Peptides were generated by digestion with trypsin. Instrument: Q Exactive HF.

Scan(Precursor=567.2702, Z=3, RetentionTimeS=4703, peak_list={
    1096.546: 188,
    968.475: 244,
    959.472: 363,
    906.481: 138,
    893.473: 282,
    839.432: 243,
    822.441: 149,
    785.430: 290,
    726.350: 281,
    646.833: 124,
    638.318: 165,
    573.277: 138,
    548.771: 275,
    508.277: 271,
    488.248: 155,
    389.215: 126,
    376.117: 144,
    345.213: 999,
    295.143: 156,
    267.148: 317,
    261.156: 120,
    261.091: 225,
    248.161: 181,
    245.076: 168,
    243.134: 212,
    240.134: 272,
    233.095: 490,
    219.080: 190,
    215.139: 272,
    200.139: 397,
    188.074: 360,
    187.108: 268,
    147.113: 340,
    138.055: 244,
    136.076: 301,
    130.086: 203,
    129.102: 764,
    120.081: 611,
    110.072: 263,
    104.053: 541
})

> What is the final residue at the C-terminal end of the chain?
Lysine, symbol K.

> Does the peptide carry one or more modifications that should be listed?
No, nothing to report.

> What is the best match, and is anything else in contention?
MEDVEKELSMYPTK, 99%

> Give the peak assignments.
104.053 immonium M; 129.102 y1-18; 130.086 y1-17; 136.076 immonium Y; 147.113 y1; 233.095 a2; 248.161 y2; 261.091 b2; 345.213 y3; 376.117 b3; 508.277 y4; 726.350 y6; 839.432 y7; 968.475 y8